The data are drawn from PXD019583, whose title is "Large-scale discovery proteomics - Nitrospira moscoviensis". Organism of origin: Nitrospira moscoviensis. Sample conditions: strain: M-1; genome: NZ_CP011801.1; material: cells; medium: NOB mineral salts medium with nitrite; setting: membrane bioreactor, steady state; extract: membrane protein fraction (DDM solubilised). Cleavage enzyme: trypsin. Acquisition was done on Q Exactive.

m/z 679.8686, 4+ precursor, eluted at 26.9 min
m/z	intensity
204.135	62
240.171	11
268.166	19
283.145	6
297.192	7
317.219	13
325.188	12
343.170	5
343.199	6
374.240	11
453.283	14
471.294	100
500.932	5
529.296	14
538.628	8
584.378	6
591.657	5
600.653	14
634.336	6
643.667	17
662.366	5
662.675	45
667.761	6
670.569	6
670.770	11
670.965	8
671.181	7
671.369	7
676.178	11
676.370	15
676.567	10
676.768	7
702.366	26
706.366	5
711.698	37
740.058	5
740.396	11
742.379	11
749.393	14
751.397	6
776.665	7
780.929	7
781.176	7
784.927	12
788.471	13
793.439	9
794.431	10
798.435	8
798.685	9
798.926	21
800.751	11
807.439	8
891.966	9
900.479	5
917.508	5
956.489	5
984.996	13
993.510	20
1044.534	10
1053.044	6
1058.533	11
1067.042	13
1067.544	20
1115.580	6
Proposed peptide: ADRHPLRPREQSGIWEGFIPGIGK, 0.99
Calculated monoisotopic mass: 2715.4358 Da | Mass error: +3.5 ppm | Matched intensity: 66% | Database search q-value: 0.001 | Species: Nitrospira moscoviensis | Measured neutral mass: 2715.445 Da
Peaks accounted for:
ion	m/z
y2	204.135
internal IPG	268.166
y3	317.219
internal PGIG	325.188
b3	343.170
y4	374.240
y5	471.294
b13³⁺	500.932
b14³⁺	538.628
y6	584.378
b15³⁺	600.653
b16³⁺	643.667
b17³⁺	662.675
y18³⁺	676.370
b18³⁺	711.698
b13-NH3²⁺	742.379
b19³⁺	749.393
y8	788.471
b14-H2O²⁺	798.435
b14-NH3²⁺	798.926
b21³⁺	800.751
b14²⁺	807.439
b15-NH3²⁺	891.966
b15²⁺	900.479
y9	917.508
b16-NH3²⁺	956.489
b17-NH3²⁺	984.996
b17²⁺	993.510
b18-NH3²⁺	1058.533
b18²⁺	1067.042
b18²⁺ iso1	1067.544